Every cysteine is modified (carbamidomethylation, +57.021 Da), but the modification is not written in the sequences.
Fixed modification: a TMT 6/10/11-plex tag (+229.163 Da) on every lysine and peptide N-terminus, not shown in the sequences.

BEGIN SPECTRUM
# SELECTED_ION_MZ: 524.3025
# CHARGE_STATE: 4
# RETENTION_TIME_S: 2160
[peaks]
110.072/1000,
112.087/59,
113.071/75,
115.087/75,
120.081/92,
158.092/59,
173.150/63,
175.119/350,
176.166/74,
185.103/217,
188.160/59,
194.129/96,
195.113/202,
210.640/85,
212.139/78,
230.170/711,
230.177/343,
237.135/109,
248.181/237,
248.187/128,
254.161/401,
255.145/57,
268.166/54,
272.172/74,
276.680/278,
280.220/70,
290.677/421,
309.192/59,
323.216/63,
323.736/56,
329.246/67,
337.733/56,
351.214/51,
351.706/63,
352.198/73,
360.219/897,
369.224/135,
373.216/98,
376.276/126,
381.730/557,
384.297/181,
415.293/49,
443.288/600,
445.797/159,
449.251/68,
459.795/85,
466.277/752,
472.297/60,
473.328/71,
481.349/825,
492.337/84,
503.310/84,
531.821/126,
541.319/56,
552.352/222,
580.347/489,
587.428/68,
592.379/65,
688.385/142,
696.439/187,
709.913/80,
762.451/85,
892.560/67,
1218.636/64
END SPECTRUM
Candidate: KSPFSGPTDPRPPPR - 0.99
PTMs: only the fixed ones
Molecular formula: C89[13C]8H154N24[15N]2O25
Mass error: +1.0 ppm
Backbone bonds with an ion: 11 of 14
What each peak is: Imm-R-17 = 112.087 | Imm-F = 120.081 | y1-17 = 158.092 | y1 = 175.119 | cleaved tag = 230.170 | y2-18 = 254.161 | y2-17 = 255.145 | y2 = 272.172 | b2^2 = 337.733 | y3-18 = 351.214 | y6-17^2 = 351.706 | y3-17 = 352.198 | y6^2 = 360.219 | y3 = 369.224 | y4-17 = 449.251 | b4^2 = 459.795 | y4 = 466.277 | b5^2 = 503.310 | b6^2 = 531.821 | b7^2 = 580.347 | b1 = 587.428 | b9^2 = 688.385

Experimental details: Source species: Homo sapiens. The sample: run type: fraction series; material: cells; fraction: 8. Protease for the digest: trypsin. Spectra were recorded on Q Exactive HF using HCD fragmentation.